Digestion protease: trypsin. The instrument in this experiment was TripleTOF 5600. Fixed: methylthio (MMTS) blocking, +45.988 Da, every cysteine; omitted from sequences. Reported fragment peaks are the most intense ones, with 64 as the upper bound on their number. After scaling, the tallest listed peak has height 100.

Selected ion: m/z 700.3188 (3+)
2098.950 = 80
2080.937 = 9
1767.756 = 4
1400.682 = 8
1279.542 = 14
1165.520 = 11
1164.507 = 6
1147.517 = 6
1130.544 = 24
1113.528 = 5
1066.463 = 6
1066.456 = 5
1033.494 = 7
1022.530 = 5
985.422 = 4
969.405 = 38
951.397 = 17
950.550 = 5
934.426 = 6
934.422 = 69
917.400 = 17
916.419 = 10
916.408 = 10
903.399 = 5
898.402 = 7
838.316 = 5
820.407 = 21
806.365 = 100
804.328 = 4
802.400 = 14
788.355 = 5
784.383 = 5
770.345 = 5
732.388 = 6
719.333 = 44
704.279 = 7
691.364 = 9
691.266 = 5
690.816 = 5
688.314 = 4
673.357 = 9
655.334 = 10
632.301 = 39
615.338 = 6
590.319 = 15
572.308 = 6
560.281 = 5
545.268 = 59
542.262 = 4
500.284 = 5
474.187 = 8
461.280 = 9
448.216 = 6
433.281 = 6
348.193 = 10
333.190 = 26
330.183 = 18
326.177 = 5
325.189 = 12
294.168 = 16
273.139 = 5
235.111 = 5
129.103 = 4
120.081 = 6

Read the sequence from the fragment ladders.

A neutral mass of 2097.935 Da follows from the precursor at m/z 700.3188 with charge 3+.

Start at 19.018 (water plus a proton) and follow the y series from the C-terminus:
y(n) 333.190: +314.172 = maybe K + W; order not shown
y(n) 448.216: +115.026 = D
y(n) 545.268: +97.052 = P
y(n) 632.301: +87.033 = S
y(n) 719.333: +87.032 = S
y(n) 806.365: +87.032 = S
y(n) 934.422: +128.057 = Q
y(n) 1033.494: +99.072 = V
y(n) 1130.544: +97.050 = P
y(n) 1279.542: +148.998 = C(+45.99)
End of the y ladder to MH+: 819.40 = a gap of unknown composition

The b series is read from the N-terminus and starts from a proton (1.007):
b2 235.111: +234.104 = maybe A + Y, or F + S, or H + P; order not shown
b3 348.193: +113.082 = L/I
b4 461.280: +113.087 = L/I
b5 590.319: +129.039 = E
b6 691.364: +101.045 = T
b7 820.407: +129.043 = E
b8 969.405: +148.998 = C(+45.99)
b9 1066.456: +97.051 = P
b10 1165.520: +99.064 = V

Partial sequence: <gap 234.104>LLETECPVQSSSPD<gap 314.172>. Any L could be I.

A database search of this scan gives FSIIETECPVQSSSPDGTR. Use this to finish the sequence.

234.104 = FS (calculated 234.100)
314.172 = GTR (calculated 314.170)
Its calculated mass is 2097.935 Da, and the precursor gives 2097.935.

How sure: secure
Fragment matches: Imm-F (120.08), b(2) (235.11), y(5)++ (273.14), int PVQ (325.19), b(3)-H2O (330.18), y(3) (333.19), b(3) (348.19), a(4) (433.28), y(4) (448.22), b(4) (461.28), int CPVQ (474.19), y(5) (545.27), b(5)-H2O (572.31), b(5) (590.32), y(6) (632.30), b(6)-H2O (673.36), b(6) (691.36), y(7) (719.33), y(8)-H2O (788.36), b(7)-H2O (802.40), y(8) (806.37), b(7) (820.41), y(9)-H2O (916.41), y(9)-NH3 (917.40), y(9) (934.42), b(8)-H2O (951.40), b(8) (969.41), y(10) (1033.49), b(9) (1066.46), y(11)-NH3 (1113.53), y(11) (1130.54), b(10)-H2O (1147.52), b(10) (1165.52), y(12) (1279.54), p (2098.95)